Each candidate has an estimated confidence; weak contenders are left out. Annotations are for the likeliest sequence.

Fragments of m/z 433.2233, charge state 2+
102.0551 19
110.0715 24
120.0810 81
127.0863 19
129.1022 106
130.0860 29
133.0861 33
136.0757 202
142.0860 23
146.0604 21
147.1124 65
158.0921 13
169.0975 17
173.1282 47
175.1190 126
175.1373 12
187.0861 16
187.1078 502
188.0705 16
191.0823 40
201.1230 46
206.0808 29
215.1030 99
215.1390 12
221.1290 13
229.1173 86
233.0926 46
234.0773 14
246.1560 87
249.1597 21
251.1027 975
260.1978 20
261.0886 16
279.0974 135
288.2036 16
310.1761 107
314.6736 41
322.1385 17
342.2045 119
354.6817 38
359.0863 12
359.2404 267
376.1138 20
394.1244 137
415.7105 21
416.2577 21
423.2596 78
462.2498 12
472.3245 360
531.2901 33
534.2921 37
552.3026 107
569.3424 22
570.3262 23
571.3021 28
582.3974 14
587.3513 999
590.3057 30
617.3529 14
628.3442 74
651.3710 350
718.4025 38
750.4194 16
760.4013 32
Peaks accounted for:
175.12 → y1 +R
246.16 → y2 +A
359.24 → y3 +I
472.32 → y4 +I
587.35 → y5 +D
750.42 → y6 +Y
279.10 → b2 +DY
394.12 → b3 +D
158.09 → y1-NH3
569.34 → y5-H2O
570.33 → y5-NH3
261.09 → b2-H2O
376.11 → b3-H2O
251.10 → a2
201.12 → internal DI-CO
229.12 → internal DI
342.20 → internal DII
136.08 → immonium Y
Peptide: DYDIIAR (90%)
Elemental formula: C38H60N10O13 | Precursor error: -2.4 ppm | Share of listed intensity explained: 60% | Bonds covered: 6 of 6 | Source protein: Adenylosuccinate synthetase (purA, F0RH76) | Protein positions: 26-32 | Taxon: Cellulophaga lytica | Measured neutral mass: 864.432 Da | Order taken from the database: none

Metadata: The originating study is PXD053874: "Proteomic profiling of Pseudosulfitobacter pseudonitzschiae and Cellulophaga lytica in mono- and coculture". The study covers Cellulophaga lytica and Pseudosulfitobacter pseudonitzschiae. Proteins were digested with trypsin. The spectra come from Orbitrap Exploris 480, and fragmentation was by HCD.